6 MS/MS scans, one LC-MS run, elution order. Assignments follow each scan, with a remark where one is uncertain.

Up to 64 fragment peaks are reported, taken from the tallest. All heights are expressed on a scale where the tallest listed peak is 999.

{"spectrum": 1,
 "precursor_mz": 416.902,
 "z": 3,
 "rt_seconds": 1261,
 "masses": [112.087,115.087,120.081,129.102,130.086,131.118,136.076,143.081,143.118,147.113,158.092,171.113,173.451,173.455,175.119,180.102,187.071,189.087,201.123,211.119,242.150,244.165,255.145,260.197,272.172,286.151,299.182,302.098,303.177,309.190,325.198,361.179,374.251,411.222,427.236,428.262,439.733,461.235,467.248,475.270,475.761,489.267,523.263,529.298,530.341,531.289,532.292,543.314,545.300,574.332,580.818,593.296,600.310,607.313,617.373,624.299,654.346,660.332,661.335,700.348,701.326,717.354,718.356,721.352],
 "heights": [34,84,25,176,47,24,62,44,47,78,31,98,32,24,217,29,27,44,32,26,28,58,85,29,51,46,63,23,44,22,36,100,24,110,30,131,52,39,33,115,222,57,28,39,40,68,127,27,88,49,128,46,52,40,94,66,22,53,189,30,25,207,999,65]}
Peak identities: 175.12: y1; 272.17: y2; 428.26: y4; 600.31: y6; 427.24: y8²⁺; 475.76: y9²⁺; 143.08: b2; 299.18: b3; 325.20: b6²⁺; 411.22: b8²⁺; 439.73: b9²⁺; 489.27: b10²⁺; 158.09: y1-NH3; 255.15: y2-NH3; 467.25: y9-NH3²⁺; 545.30: y10-NH3²⁺; 580.82: y11-NH3²⁺; 115.09: a2; 523.26: int. PPRGD; 112.09: imm. R-NH3
Match: AARPPRGDGVPR
Certainty: 99%
Protein match: RNA helicase (SMUL_2938, A0AA86APR5)
Cleavage: one end was not made by the enzyme
Stretches of unproven order: P5-R6, G7-D8

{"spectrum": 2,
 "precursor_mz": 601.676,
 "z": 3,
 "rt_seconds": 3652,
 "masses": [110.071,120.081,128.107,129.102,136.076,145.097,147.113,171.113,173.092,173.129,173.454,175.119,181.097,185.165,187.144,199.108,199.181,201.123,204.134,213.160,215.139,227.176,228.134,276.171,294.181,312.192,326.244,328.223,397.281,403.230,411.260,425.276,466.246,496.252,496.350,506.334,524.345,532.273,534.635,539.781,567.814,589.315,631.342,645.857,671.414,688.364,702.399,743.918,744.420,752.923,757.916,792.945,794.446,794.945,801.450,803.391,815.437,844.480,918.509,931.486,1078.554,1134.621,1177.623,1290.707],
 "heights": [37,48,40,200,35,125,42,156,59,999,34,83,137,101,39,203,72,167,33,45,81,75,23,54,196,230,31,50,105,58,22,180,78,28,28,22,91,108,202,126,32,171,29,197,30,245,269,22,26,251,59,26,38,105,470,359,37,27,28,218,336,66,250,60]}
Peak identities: 175.12: y1; 403.23: y3; 532.27: y4; 631.34: y5; 688.36: y6; 803.39: y7; 931.49: y8; 466.25: y8²⁺; 1078.55: y9; 539.78: y9²⁺; 1177.62: y10; 589.32: y10²⁺; 1290.71: y11; 645.86: y11²⁺; 702.40: y12²⁺; 752.92: y13²⁺; 801.45: y14²⁺; 534.64: y14³⁺; 201.12: b2; 743.92: y13-H2O²⁺; 173.13: a2; 171.11: int. PT-CO; 181.10: int. PT-H2O; 185.17: int. IV-CO; 187.14: int. TL-CO; 199.11: int. PT; 199.18: int. LI-CO; 213.16: int. IV; 215.14: int. TL; 227.18: int. LI; 276.17: int. FK; 294.18: int. IPT-H2O; 312.19: int. IPT; 326.24: int. LIV; 328.22: int. TLI; 425.28: int. IPTL; 524.35: int. PTLIV; 671.41: int. PTLIVF; 120.08: imm. F; 744.42: y13-H2O²⁺ isotope
Match: SIPTLIVFKDGVEVER isolated at M+1
Certainty: 99%
Stretches of unproven order: S1-I2, V14-E15

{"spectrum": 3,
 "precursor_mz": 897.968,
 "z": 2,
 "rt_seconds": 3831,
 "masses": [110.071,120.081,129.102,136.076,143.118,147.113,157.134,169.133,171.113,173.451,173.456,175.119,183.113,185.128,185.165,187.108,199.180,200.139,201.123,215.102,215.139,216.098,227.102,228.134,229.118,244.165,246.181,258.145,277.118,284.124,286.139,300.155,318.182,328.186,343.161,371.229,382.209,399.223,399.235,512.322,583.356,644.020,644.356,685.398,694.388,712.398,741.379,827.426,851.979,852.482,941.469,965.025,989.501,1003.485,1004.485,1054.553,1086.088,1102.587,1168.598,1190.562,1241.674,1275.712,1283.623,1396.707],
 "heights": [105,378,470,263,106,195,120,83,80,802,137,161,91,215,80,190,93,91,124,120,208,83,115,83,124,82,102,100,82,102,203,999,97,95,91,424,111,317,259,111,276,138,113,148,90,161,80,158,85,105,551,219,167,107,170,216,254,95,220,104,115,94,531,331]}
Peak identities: 147.11: y1; 246.18: y2; 399.24: y3; 512.32: y4; 583.36: y5; 712.40: y6; 827.43: y7; 941.47: y8; 1054.55: y9; 1168.60: y10; 185.13: b2; 300.16: b3; 399.22: b4; 741.38: b7; 1283.62: b12; 1396.71: b13; 129.10: y1-H2O; 382.21: y3-NH3; 694.39: y6-H2O; 157.13: a2; 371.23: a4; 187.11: int. DV-CO; 200.14: int. NI-CO; 201.12: int. LD-CO; 215.10: int. DV; 228.13: int. NI; 229.12: int. LD; 286.14: int. ADV; 328.19: int. DVL; 343.16: int. LDN; 110.07: imm. H
Match: IADVLDNINDEALH[+15.9949]VK
Certainty: 90%
Stretches of unproven order: I1-A2, L5-D6

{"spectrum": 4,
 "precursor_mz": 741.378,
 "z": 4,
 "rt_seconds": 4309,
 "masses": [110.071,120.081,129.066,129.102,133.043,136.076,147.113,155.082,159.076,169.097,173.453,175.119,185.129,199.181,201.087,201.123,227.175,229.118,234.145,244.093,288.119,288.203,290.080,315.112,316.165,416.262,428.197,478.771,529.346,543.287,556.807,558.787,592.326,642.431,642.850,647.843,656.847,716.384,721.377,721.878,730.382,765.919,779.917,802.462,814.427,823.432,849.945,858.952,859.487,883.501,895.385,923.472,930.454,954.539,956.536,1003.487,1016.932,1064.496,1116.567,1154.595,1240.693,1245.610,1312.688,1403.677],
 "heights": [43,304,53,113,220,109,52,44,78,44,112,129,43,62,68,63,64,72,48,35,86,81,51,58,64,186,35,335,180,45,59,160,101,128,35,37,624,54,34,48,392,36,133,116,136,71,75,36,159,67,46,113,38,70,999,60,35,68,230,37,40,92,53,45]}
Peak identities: 175.12: y1; 288.20: y2; 416.26: y3; 529.35: y4; 642.43: y5; 802.46: y6; 859.49: y7; 956.54: y8; 478.77: y8²⁺; 1116.57: y9; 558.79: y9²⁺; 1245.61: y10; 1403.68: y12; 883.50: b7; 954.54: b8; 556.81: b10²⁺; 592.33: b11²⁺; 1312.69: b12; 656.85: b12²⁺; 730.38: b13²⁺; 779.92: b14²⁺; 823.43: b15²⁺; 858.95: b16²⁺; 923.47: b17²⁺; 1003.49: b18²⁺; 647.84: b12-H2O²⁺; 721.38: b13-H2O²⁺; 814.43: b15-H2O²⁺; 849.95: b16-H2O²⁺; 129.07: int. GA; 155.08: int. PG; 159.08: int. TG; 199.18: int. LI-CO; 201.09: int. EA; 227.18: int. LI; 244.09: int. EN; 288.12: int. SAE; 290.08: int. EC[+57.0215]; 315.11: int. C[+57.0215]PG; 428.20: int. PGC[+57.0215]L; 120.08: imm. F; 133.04: imm. C(cam); 721.88: b13-H2O²⁺ isotope
Match: RKLENIEATGAEFVSAEC[+57.0215]PGC[+57.0215]LIQLR isolated at M+1
Certainty: 99%
Protein match: Oxidoreductase, YkgE/YkgF-like (SMUL_1318, A0AA86ALB8)
Stretches of unproven order: R1-E7, T9-G10

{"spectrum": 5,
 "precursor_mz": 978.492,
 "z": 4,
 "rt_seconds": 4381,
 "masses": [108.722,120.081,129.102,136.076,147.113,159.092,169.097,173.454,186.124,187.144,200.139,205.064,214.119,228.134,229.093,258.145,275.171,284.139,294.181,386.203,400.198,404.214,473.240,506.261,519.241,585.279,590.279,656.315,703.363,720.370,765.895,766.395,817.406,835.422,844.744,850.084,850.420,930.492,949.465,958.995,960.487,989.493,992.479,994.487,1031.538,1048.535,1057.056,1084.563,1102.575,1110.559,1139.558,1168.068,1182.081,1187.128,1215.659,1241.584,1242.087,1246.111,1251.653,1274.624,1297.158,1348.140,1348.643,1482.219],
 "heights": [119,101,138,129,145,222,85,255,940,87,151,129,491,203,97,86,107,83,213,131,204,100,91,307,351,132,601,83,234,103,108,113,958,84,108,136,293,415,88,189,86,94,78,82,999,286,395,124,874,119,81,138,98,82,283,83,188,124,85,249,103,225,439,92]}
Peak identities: 147.11: y1; 275.17: y2; 404.21: y3; 519.24: y4; 590.28: y5; 703.36: y6; 817.41: y7; 930.49: y8; 1031.54: y9; 1102.58: y10; 1215.66: y11; 214.12: b2; 400.20: b3; 585.28: b5; 656.32: b6; 949.47: b9; 1048.54: b10; 1274.62: b12; 765.90: b14²⁺; 1182.08: b21²⁺; 1246.11: b22²⁺; 850.08: b23³⁺; 1348.14: b24²⁺; 129.10: y1-H2O; 258.15: y2-NH3; 386.20: y3-H2O; 1084.56: y10-H2O; 1482.22: b27-NH3²⁺; 186.12: a2; 200.14: int. IN-CO; 205.06: int. GM[+15.9949]; 228.13: int. IN; 284.14: int. PW; 136.08: imm. Y; 159.09: imm. W; 766.40: b14²⁺ isotope; 850.42: b23³⁺ isotope; 1348.64: b24²⁺ isotope
Match: NVWNAAVGHVPEKQPWYLESGQGM[+15.9949]IATINIADEQK isolated at M+1
Certainty: 90%
Also possible: NVWNAAVGHVPEKQPW[+15.9949]YLESGQGMIATINIADEQK isolated at M+1 5%
These differ only in where the modification sits.
Protein match: ABC-type tungstate transport system, periplasmic binding protein (SMUL_2865, A0AA86AQK6)
Stretches of unproven order: N1-V2, N4-A5, V7-H9, P11-E12, K13-Q14, P15-G21

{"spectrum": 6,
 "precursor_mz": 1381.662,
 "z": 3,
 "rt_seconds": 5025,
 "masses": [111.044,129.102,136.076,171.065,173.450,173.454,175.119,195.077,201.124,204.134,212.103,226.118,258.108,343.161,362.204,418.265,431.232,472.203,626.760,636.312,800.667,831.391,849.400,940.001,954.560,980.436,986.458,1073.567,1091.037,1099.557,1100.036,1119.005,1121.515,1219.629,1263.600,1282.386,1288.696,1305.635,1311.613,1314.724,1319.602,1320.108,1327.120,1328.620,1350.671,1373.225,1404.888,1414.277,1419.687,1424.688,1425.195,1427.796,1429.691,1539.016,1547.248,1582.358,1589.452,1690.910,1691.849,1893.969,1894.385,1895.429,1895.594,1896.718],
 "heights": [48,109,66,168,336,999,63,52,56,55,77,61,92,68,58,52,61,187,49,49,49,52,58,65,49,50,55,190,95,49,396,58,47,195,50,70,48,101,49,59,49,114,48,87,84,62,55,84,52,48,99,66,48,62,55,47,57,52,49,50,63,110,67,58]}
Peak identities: 175.12: y1; 636.31: y6; 1099.56: y20²⁺; 1305.64: y24²⁺; 1419.69: y26²⁺; 343.16: b3; 472.20: b4; 986.46: b8; 1091.04: y20-NH3²⁺; 136.08: imm. Y
Match: DVQEIC[+57.0215]QIFNGIDPADEGPKGWAPVLPMQHYSM[+15.9949]GGIR isolated at M+1
Certainty: 70%
Also possible: DVQEIC[+57.0215]QIFNGIDPADEGPKGWAPVLPM[+15.9949]QHYSMGGIR isolated at M+1 10%; DVQEIC[+57.0215]QIFN[+0.9840]GIDPADEGPKGWAPVLPMQHYSM[+15.9949]GGIR 5%; other 15%
Protein match: Fumarate reductase flavoprotein subunit (frdA, A0AA86AJI6)

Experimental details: Species listed for the study: Sulfurospirillum multivorans and Sulfurospirillum cavolei NBRC 109482. Proteomics of Sulfurospirillum multivorans and Sulfurospirillum cavolei to study fermentative hydrogen production. Cells were grown on pyruvate alone (fermentation) or pyruvate with fumarate as electron acceptor (respiration), and their proteomes were compared to identify the hydrogenase and enzymes involved in fermentation. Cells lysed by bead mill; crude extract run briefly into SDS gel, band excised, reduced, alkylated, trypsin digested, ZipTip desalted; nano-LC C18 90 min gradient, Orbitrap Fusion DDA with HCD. Sample details: material: cells; extract: crude extract, short SDS gel cleanup. Protease for the digest: trypsin. Run on Orbitrap Fusion, fragmented with HCD.